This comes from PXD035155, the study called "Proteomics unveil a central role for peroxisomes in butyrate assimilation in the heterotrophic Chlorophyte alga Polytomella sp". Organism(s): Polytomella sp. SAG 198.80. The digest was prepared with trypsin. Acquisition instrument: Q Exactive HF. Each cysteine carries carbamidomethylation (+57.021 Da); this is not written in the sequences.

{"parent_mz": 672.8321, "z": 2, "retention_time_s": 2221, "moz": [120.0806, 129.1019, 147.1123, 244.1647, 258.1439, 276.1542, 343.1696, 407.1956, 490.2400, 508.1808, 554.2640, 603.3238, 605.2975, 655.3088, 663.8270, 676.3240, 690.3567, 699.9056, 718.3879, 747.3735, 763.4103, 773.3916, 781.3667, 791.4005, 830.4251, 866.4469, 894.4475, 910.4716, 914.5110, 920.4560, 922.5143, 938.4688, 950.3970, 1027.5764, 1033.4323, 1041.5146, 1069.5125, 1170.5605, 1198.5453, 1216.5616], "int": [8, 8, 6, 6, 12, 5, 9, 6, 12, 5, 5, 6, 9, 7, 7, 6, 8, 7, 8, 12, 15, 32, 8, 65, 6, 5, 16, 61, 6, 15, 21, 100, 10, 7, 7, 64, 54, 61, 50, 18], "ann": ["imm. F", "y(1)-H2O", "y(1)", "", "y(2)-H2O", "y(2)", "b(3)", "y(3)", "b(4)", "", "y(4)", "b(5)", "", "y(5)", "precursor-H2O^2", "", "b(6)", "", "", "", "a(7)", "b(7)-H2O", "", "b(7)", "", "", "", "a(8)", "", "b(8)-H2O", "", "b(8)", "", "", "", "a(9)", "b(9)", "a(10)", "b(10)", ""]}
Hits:
#1 RADFLSTFMEK - 99%
Formula: C60H93N15O18S
Monoisotopic mass: 1343.6544 Da
Backbone bonds with an ion: 8 of 10
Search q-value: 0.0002
From protein: superoxide dismutase (PPAR00522_LOCUS19972, A0A7S0VK88)
Residues: 249-259
Residues the ladder does not order: R1-D3